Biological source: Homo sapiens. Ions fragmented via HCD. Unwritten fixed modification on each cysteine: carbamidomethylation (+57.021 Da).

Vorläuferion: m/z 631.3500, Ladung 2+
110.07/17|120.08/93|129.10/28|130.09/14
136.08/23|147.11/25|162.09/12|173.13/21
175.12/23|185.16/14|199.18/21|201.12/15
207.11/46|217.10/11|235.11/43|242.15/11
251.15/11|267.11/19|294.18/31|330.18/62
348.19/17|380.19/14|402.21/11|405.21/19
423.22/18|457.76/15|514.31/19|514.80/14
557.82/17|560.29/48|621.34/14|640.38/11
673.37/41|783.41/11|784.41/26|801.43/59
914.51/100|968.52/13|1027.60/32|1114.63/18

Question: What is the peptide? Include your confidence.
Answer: FSILQLHEFK [high, 99%]

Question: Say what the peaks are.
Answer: 914.51 y7; 120.08 immonium F; 330.18 b3-H2O; 801.43 y6; 560.29 y4; 207.11 a2; 235.11 b2; 673.37 y5; 1027.60 y8; 294.18 y2; 129.10 y1-H2O; 784.41 y6-NH3; 147.11 y1; 173.13 internal SI-CO; 514.31 y8(2+); 405.21 y3-H2O; 267.11 internal HE; 423.22 y3; 1114.63 y9; 557.82 y9(2+); 348.19 b3; 110.07 immonium H; 457.76 y7(2+); 201.12 internal SI; 130.09 y1-NH3; 380.19 internal LHE; 968.52 b8; 251.15 internal LH; 783.41 y6-H2O; 242.15 internal LQ; 217.10 b2-H2O

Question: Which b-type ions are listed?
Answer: b2, b3 and b8.